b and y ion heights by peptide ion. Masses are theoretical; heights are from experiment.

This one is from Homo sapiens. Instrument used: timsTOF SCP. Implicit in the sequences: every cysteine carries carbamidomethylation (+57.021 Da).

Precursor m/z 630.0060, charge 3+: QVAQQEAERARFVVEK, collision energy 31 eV
427.23 = 360 (b4); 602.84 = 559 (y10(2+)); 667.36 = 275 (y11(2+)); 731.39 = 313 (y12(2+))
795.42 = 288 (y13(2+)); 830.94 = 999 (y14(2+)); 871.45 = 483 (b15(2+)); 880.48 = 330 (y15(2+))

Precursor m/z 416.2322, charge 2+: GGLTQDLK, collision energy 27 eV
260.20 = 999 (y2); 375.22 = 751 (y3); 457.24 = 849 (b5); 503.28 = 413 (y4)
572.27 = 571 (b6); 604.33 = 864 (y5); 717.41 = 631 (y6); 774.44 = 743 (y7)

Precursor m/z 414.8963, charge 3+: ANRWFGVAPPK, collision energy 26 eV
341.22 = 999 (y3); 342.19 = 525 (b3); 412.26 = 870 (y4); 500.26 = 810 (b9(2+))
528.27 = 181 (b4); 568.35 = 465 (y6); 586.32 = 853 (y10(2+)); 675.34 = 551 (b5)
715.41 = 336 (y7); 732.36 = 172 (b6); 831.43 = 258 (b7)

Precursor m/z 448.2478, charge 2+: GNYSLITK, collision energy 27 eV
248.16 = 653 (y2); 361.24 = 993 (y3); 474.33 = 615 (y4); 561.36 = 999 (y5)
724.42 = 577 (y6)

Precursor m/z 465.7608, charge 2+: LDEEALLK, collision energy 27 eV
260.20 = 999 (y2); 444.32 = 908 (y4); 573.36 = 818 (y5); 702.40 = 699 (y6)
817.43 = 500 (y7)

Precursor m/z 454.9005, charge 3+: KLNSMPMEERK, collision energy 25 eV
216.63 = 664 (y3(2+)); 303.21 = 612 (y2); 356.23 = 303 (b3); 395.20 = 669 (y6(2+))
432.26 = 586 (y3); 443.26 = 481 (b4); 460.72 = 534 (y7(2+)); 504.24 = 649 (y8(2+))
561.26 = 659 (y9(2+)); 561.30 = 429 (y4); 574.30 = 999 (b5); 617.80 = 450 (y10(2+))
671.35 = 141 (b6); 692.34 = 858 (y5); 789.39 = 989 (y6); 920.43 = 246 (y7)
1007.46 = 356 (y8)